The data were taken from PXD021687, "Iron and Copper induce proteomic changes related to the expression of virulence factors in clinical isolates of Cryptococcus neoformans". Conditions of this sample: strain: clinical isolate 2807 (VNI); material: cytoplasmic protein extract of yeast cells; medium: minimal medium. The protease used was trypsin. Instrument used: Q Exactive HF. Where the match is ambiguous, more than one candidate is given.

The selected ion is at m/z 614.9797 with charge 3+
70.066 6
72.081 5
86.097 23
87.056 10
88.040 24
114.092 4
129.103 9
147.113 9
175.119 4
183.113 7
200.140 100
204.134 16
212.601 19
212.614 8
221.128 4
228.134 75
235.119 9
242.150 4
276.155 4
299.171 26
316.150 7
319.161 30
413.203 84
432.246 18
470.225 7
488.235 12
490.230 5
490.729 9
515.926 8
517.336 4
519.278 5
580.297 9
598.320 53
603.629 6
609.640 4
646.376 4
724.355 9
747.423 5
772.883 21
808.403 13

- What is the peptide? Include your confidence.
  1) NLAPHYEEAATELKEK: 0.99

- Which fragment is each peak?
  * 147.113 = y1+
* 276.155 = y2+
* 517.336 = y4+
* 646.376 = y5+
* 747.423 = y6+
* 724.355 = y12++
* 772.883 = y13++
* 808.403 = y14++
* 228.134 = b2+
* 299.171 = b3+
* 129.103 = y1-H2O+
* 87.056 = a1+
* 200.140 = a2+
* 235.119 = internal PH
* 70.066 = immonium P
* 86.097 = immonium L/I